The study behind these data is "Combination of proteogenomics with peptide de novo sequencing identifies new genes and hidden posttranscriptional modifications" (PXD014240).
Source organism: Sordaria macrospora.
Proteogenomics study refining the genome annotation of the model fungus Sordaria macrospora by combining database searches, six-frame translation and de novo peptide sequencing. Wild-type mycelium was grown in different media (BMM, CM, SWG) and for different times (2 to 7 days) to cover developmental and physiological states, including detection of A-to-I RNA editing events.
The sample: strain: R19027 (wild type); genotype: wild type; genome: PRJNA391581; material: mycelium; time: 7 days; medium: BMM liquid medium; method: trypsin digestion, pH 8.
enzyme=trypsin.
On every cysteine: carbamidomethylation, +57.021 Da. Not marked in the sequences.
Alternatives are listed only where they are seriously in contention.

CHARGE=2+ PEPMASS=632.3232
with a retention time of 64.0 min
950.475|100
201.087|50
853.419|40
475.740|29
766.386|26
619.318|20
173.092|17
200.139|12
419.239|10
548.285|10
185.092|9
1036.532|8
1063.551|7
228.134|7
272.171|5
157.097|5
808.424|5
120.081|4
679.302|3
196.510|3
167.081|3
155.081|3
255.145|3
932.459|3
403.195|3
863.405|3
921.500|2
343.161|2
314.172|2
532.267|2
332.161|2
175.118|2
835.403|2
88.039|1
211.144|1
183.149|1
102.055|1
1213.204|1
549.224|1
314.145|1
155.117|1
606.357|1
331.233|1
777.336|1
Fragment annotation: 175.12 y(1), 272.17 y(2), 419.24 y(3), 548.29 y(4), 619.32 y(5), 766.39 y(6), 853.42 y(7), 950.48 y(8), 475.74 y(8) 2+, 1063.55 y(9), 201.09 b(2), 314.17 b(3), 255.15 y(2)-NH3, 835.40 y(7)-H2O, 932.46 y(8)-H2O, 173.09 a(2), 157.10 PS-CO internal, 167.08 PS-H2O internal, 183.15 LP-CO internal, 185.09 PS internal, 211.14 LP internal, 332.16 PSF internal, 403.20 PSFA internal, 102.06 imm E, 120.08 imm F
Peptide call: AELPSFAEFPR (confident, 99%)
PTMs: none; Molecular formula: C59H86N14O17; Monoisotopic mass: 1262.6295 Da; Explained intensity: 86%; Bond coverage: 9 of 10; Measured neutral mass: 1262.632 Da; Residues the ladder does not order: A1-E2